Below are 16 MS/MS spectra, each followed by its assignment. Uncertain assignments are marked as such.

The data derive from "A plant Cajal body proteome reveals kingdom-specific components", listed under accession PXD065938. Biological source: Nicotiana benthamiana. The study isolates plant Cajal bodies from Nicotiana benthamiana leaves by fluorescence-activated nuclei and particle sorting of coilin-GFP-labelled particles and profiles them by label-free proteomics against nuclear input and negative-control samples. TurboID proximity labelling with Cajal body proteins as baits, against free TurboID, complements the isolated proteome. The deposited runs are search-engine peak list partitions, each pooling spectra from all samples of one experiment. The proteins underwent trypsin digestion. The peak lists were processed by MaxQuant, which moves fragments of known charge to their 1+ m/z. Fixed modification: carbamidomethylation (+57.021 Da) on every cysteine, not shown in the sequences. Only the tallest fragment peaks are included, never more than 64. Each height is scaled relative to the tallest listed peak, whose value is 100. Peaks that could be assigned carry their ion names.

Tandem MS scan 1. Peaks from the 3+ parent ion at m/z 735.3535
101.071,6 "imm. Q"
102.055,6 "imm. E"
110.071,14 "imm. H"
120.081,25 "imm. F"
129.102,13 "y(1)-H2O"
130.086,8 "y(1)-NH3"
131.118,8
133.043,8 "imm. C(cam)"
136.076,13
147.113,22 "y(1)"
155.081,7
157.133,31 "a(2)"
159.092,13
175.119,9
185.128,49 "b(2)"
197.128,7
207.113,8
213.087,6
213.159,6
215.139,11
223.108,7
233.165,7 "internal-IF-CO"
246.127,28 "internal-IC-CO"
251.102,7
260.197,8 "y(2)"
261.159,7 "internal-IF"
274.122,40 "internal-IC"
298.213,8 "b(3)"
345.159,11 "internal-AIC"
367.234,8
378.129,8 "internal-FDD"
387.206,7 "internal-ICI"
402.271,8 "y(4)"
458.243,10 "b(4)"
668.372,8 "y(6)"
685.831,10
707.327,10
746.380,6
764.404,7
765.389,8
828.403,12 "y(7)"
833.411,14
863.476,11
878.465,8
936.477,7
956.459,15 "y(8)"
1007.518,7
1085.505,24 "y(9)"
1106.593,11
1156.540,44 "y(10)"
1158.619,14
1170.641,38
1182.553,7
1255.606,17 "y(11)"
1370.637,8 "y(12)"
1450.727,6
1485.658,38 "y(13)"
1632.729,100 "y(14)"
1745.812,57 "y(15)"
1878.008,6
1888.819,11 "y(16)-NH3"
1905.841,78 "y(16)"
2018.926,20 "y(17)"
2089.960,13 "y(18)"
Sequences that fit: {"IAICIFDDVAEQCHEAALK at M+1": "99%"}
Formula: C95H151N25O31S2 | Stretches of unproven order: H14-E15

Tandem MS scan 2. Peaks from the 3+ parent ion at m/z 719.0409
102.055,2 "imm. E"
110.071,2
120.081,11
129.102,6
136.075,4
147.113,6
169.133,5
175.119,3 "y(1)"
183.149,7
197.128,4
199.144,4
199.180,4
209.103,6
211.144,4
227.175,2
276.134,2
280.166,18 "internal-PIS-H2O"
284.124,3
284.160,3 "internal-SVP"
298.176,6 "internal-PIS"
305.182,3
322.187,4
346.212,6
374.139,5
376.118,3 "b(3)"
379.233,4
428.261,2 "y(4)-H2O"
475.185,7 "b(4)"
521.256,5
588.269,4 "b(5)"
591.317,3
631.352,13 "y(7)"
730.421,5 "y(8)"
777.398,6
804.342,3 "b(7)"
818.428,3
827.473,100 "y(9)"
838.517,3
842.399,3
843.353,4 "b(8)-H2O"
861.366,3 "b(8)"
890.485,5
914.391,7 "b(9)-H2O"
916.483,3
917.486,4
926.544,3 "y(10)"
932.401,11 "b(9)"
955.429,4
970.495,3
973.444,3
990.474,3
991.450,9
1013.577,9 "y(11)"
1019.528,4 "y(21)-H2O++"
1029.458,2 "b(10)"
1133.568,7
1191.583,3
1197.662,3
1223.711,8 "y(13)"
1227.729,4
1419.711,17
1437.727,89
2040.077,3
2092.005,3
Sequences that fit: {"[Acetyl]-GM[Oxidation]EVIDTGAPISVPVGGATLGR": "85%"}
Formula: C92H155N25O32S | Stretches of unproven order: G1-E3, D6-T7, G16-G21

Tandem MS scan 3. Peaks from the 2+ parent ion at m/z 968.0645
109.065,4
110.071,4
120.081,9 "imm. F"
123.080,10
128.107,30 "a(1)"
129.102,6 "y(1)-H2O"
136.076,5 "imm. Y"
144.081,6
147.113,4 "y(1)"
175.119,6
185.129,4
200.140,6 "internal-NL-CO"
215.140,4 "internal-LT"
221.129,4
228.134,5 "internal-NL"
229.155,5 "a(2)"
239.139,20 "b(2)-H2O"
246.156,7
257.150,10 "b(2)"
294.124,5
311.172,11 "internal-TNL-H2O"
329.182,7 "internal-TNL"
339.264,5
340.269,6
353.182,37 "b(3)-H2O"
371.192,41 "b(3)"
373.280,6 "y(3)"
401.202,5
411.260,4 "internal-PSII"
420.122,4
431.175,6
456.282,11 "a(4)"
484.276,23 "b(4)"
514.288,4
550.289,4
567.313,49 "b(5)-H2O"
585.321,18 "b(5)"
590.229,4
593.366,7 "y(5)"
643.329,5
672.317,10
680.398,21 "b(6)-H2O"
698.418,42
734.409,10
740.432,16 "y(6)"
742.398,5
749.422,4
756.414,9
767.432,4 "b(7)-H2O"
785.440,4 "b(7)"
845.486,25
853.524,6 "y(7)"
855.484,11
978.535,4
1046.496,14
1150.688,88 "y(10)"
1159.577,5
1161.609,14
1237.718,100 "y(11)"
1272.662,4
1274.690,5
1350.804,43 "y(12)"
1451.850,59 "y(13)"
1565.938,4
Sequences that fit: {"[Acetyl]-ITNLTLSPSIIFGYLLK": "90%"}
Formula: C93H151N19O25 | Stretches of unproven order: I1-T2, P8-I10, G13-Y14

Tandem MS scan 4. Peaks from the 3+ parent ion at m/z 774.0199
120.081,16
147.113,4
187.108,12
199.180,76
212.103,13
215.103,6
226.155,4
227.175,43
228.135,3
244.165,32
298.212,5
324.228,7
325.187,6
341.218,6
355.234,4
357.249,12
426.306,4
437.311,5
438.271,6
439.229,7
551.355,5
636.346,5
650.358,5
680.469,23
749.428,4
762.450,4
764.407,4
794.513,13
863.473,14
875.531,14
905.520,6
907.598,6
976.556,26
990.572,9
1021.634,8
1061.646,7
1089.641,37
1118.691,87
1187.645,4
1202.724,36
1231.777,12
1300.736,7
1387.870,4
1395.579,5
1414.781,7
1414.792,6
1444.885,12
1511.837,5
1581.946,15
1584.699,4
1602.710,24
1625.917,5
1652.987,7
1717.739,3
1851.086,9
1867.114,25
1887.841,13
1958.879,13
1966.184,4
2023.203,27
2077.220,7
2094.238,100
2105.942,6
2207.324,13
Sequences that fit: unknown

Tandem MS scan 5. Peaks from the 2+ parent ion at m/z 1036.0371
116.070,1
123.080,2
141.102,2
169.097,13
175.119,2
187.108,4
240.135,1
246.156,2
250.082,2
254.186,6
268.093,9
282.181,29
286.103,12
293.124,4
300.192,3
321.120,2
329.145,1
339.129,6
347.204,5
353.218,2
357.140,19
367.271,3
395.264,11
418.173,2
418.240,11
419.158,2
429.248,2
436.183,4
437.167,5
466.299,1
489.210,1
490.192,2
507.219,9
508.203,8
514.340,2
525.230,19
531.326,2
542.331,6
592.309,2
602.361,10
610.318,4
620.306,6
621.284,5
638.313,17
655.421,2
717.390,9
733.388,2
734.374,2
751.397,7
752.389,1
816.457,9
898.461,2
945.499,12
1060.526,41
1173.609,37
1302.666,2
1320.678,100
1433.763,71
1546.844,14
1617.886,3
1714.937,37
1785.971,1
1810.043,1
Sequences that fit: none found

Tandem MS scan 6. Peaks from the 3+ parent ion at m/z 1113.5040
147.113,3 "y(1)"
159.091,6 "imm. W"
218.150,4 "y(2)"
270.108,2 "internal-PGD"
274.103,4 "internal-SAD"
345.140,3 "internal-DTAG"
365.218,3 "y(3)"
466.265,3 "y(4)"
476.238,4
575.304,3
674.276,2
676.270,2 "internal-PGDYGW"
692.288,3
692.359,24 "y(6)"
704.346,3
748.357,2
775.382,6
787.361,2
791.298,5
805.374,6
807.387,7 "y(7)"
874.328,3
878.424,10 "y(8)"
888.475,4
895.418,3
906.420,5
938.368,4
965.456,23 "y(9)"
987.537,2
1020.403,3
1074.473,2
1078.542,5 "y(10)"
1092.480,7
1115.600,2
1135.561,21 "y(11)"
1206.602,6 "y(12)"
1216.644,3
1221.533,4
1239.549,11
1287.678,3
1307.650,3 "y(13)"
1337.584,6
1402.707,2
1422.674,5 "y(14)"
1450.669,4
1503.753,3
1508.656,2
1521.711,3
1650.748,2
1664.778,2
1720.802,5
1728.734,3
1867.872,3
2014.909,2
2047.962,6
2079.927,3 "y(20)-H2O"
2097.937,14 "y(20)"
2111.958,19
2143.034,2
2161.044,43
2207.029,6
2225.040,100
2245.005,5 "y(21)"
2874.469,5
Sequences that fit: {"SGDSPSYLTGEFPGDYGWDTAGLSADPETFAK": "90%"}
Formula: C149H208N34O54 | Peptide ends: one end was not made by the enzyme | Stretches of unproven order: S1-E11, P13-W18, P27-E28

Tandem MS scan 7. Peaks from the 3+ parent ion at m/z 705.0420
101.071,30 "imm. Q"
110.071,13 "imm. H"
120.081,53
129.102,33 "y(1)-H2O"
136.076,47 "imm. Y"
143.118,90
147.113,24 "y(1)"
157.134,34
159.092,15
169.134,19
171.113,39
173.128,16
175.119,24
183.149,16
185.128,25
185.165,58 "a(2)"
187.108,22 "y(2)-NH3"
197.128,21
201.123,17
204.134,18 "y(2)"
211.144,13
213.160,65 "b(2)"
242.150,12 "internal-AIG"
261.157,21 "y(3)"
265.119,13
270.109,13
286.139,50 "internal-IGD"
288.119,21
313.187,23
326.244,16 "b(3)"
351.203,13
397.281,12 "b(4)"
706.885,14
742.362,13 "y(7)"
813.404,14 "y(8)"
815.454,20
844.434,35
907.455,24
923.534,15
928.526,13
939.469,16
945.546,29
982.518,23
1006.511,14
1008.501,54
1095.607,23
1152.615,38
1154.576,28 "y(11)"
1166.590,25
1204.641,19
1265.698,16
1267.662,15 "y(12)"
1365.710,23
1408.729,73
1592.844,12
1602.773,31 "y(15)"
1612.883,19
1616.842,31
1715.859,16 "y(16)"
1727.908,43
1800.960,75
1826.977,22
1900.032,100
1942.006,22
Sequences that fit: {"VILAIGDYINVQAHACIGGK at M+1": "85%"}
Formula: C94H154N26O27S | Stretches of unproven order: V1-I2, G6-Y8, N10-Q12, H14-I17

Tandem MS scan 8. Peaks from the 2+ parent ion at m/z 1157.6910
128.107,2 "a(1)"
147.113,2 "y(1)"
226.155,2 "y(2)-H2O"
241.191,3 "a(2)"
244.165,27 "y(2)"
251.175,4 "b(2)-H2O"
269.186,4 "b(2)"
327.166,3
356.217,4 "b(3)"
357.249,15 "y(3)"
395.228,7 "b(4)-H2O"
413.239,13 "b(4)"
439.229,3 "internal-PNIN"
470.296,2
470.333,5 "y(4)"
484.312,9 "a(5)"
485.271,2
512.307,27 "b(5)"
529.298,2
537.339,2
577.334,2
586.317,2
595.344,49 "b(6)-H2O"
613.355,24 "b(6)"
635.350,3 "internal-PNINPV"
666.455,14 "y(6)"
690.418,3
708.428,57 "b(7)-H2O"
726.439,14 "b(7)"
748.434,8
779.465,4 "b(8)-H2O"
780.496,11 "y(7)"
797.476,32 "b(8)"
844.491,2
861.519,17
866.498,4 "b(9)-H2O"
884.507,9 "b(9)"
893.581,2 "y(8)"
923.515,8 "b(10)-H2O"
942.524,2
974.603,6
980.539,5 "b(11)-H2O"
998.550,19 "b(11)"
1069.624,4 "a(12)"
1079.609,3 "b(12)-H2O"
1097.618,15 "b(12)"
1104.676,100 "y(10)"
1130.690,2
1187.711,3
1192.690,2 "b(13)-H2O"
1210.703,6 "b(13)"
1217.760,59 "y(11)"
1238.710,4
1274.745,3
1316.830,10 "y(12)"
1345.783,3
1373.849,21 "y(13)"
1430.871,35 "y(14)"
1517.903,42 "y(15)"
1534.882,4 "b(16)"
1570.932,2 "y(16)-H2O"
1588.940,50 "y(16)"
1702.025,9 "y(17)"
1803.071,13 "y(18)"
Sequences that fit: {"[Acetyl]-LLSGVTIASGGVLPNINPVLLPK": "85%"}
Formula: C107H184N26O30 | Stretches of unproven order: L1-L2, P14-N15, P18-V19

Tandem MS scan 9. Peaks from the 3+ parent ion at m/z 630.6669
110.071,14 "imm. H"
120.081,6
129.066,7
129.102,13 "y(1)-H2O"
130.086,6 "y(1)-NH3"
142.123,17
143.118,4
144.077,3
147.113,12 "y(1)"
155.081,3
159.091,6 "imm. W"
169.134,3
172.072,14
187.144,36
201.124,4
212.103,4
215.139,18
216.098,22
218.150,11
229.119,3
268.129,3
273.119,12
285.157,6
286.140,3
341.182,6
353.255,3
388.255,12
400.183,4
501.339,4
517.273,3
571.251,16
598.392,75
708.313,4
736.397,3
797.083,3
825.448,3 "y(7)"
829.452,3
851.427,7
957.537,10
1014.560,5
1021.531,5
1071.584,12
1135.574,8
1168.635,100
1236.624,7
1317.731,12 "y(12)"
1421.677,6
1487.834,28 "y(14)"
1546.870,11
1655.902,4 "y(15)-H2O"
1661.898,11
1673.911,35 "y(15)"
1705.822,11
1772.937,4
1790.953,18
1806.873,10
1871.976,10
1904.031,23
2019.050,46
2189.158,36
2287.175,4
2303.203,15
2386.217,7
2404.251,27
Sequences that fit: {"TN[Deamidated]WGIGHGLKDILEAHK": "30%", "TDNKSSKSSEDLPIIQK": "25%", "TNWGIGHGLKDILEAHK at M+1": "10%"}

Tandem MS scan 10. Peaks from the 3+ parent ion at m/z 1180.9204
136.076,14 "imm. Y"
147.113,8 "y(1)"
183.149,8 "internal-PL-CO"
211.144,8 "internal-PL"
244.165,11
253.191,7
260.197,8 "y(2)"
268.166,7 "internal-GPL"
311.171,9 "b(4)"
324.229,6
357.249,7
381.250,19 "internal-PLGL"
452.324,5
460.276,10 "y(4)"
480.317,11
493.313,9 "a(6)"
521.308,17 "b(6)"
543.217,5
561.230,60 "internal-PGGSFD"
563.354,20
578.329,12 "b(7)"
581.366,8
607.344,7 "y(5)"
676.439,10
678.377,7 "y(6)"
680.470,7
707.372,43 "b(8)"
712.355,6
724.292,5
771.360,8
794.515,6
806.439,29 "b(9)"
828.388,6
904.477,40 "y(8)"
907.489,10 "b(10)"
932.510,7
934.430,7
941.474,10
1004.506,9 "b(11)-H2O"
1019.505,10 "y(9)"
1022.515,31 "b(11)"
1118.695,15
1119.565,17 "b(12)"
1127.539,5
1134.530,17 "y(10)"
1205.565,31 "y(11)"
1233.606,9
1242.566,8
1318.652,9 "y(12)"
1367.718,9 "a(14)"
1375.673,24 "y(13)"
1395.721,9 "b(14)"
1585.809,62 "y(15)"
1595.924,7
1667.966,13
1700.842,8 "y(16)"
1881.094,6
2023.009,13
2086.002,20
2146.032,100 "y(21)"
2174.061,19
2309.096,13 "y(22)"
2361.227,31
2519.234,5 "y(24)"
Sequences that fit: {"[Delta:H(2)C(2)]-VAGGPLGEVTDPLYPGGSFDPLGLADDPEAFAELK": "90%"}
Stretches of unproven order: V1-G4, P5-L6, P15-F19, P21-L22, P28-E29, A32-E33

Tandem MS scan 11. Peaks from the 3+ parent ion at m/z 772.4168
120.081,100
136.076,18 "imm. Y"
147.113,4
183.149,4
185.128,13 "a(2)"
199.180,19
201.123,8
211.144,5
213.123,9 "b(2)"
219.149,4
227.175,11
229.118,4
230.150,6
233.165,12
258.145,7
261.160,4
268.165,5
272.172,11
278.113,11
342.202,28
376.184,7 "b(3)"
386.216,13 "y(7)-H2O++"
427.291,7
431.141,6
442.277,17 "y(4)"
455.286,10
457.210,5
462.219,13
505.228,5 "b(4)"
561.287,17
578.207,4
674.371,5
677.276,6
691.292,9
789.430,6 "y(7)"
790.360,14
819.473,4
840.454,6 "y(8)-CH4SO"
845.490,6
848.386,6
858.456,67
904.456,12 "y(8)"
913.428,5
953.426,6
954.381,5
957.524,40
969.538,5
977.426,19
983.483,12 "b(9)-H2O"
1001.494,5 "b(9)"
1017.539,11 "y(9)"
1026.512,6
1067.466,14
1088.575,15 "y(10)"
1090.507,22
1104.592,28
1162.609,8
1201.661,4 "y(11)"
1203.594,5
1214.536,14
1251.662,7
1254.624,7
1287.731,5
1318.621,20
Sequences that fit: {"[Delta:H(2)C(2)]-SVYEPLQTGLIAIDSM[Oxidation]IPIGR": "85%"}
Stretches of unproven order: S1-V2, P5-G9, S15-I17, P18-R21

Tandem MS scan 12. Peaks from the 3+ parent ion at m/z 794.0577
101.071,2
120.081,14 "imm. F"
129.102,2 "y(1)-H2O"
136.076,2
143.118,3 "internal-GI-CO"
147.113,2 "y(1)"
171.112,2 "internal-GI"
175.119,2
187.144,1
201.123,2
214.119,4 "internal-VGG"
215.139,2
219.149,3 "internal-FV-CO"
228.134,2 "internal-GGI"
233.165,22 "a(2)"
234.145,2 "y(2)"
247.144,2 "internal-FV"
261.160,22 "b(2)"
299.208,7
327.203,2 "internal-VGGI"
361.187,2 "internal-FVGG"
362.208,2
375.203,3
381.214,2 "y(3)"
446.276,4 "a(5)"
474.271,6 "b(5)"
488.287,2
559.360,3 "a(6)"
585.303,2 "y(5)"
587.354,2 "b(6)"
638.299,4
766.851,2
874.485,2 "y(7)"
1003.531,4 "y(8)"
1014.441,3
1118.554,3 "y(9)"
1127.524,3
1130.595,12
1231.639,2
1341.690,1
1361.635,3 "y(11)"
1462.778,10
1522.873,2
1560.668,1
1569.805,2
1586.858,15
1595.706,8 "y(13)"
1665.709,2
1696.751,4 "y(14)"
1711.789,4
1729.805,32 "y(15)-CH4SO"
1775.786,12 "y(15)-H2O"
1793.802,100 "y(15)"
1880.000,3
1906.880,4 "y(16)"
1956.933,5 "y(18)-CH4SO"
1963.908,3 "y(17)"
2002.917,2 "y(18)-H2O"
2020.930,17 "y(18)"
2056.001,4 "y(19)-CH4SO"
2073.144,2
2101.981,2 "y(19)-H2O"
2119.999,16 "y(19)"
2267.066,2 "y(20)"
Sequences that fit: {"IFVGGIPTSM[Oxidation]NEDEFK[Methyl]GFFSK": "85%"}
Formula: C110H162N24O33S | Stretches of unproven order: S9-M10, N11-E12, F15-K16, G17-F18

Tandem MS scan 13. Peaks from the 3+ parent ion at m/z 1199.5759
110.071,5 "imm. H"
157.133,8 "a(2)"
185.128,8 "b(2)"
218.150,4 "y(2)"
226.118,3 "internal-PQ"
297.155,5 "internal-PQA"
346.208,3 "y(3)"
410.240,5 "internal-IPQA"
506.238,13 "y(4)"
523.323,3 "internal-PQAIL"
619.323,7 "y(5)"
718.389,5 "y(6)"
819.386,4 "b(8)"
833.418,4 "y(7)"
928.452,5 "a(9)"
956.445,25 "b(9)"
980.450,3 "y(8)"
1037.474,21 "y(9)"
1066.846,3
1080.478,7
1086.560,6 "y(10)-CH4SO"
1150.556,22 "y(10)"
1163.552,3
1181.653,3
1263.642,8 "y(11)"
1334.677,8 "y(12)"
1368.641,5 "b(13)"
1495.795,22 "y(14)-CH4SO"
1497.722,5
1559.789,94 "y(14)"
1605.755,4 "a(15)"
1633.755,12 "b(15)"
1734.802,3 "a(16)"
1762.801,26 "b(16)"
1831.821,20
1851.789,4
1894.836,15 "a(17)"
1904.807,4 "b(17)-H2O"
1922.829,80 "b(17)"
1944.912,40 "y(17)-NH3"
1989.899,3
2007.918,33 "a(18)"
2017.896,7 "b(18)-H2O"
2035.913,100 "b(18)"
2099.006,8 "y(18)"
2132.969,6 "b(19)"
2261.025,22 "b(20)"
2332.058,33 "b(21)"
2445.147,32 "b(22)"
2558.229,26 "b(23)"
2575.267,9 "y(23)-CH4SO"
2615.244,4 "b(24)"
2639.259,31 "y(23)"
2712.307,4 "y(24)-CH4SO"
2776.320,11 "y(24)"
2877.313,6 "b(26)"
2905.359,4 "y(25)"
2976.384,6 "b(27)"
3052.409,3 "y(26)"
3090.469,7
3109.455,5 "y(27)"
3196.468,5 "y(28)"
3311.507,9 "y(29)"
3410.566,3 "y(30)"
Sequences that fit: {"AIVDSGFEHPSEVQHECIPQAILGM[Oxidation]DVICQAK at M+2": "99%"}
Formula: C154H244N42O51S3 | Stretches of unproven order: A1-I2, P10-V13, A31-K32

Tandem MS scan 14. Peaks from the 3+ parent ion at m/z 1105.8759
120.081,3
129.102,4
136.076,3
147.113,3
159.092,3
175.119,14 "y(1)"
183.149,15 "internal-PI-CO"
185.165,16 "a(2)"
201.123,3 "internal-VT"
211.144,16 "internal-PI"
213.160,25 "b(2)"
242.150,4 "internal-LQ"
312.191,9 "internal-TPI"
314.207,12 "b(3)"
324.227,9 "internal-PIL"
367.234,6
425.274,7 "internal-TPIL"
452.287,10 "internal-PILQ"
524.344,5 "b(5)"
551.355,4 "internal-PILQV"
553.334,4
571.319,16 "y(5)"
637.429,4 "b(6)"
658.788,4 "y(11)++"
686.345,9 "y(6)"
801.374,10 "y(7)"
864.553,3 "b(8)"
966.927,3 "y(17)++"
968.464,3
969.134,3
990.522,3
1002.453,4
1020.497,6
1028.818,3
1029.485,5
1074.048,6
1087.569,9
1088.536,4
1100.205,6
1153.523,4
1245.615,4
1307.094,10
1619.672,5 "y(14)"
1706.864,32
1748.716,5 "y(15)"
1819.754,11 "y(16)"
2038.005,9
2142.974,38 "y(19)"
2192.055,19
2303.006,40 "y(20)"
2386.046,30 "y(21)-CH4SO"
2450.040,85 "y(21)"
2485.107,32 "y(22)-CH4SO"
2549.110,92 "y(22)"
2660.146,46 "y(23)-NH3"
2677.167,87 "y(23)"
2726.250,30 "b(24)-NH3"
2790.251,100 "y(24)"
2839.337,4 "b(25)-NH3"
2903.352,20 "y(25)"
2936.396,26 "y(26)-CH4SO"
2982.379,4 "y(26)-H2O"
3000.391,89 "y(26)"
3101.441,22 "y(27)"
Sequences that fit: {"LVTPILQVM[Oxidation]CPLLAESTDRDEDDDLAPDR at M+2": "98%"}
Formula: C139H229N37O52S2 | Stretches of unproven order: L1-V2, P11-L12, S16-D18, R19-D22, L25-D28

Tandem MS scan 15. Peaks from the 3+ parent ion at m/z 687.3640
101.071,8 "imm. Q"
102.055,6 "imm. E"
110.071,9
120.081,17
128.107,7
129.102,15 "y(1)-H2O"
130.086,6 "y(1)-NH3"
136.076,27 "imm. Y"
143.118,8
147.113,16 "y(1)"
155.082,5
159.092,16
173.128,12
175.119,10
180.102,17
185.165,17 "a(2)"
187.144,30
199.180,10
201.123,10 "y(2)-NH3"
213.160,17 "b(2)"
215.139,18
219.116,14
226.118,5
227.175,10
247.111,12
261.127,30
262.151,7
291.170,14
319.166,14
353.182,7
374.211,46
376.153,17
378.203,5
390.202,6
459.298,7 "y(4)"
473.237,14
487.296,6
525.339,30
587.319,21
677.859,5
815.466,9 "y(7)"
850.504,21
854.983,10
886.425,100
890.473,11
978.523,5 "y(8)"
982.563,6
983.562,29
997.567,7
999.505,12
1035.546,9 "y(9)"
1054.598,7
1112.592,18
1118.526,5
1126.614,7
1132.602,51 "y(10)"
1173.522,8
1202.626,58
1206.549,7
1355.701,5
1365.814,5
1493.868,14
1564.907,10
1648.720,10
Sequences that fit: {"VLTLSNDPSPGYNIEQLAK at M+1": "90%"}
Formula: C91H147N23O31 | Stretches of unproven order: V1-L2, T3-S9, N13-E15, Q16-A18

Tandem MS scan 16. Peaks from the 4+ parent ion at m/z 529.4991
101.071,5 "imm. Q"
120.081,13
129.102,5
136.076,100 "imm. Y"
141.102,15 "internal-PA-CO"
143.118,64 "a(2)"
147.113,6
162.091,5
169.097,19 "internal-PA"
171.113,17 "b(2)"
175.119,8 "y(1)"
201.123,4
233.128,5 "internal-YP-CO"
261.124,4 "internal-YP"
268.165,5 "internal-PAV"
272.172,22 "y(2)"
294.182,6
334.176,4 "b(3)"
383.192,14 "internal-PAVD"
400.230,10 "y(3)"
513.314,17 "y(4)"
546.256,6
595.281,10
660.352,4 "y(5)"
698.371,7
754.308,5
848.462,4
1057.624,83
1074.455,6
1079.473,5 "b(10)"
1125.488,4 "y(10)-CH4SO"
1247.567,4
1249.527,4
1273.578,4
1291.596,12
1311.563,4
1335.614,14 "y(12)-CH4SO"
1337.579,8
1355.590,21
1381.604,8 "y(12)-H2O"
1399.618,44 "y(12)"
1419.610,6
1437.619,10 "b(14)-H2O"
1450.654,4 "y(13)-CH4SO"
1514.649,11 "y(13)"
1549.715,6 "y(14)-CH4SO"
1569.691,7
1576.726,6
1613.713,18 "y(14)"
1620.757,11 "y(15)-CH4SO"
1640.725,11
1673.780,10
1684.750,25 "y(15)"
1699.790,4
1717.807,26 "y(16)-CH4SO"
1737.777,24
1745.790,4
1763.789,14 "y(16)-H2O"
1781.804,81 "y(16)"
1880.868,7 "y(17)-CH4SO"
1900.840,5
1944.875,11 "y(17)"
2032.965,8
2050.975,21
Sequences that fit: {"GIYPAVDPLDSTSTM[Oxidation]LQPR, carrying a calcium ion in place of two protons (+37.947 Da) at an undetermined site": "90%"}